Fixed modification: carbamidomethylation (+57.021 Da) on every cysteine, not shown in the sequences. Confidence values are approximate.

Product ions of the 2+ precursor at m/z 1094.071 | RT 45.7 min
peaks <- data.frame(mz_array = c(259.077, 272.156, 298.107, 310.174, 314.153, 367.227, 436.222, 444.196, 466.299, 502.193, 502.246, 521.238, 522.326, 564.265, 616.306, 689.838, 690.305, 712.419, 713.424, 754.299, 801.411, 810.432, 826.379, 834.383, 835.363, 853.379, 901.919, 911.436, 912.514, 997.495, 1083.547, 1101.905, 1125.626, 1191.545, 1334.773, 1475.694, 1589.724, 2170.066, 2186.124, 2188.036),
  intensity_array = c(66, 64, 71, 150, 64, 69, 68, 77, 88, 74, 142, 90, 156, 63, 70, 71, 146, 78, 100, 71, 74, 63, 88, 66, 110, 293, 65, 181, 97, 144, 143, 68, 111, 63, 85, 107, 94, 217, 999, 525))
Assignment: AVEFDQYPSELLSSVVIYK - 60%
Neutral mass: 2186.127 Da
Ions assigned:
272.156 → a3
310.174 → y2
522.326 → y4
690.305 → b6
835.363 → b7-H2O
853.379 → b7

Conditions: organism=Caulobacter vibrioides NA1000. Proteolysis: trypsin. Mass spectrometer used: timsTOF Pro.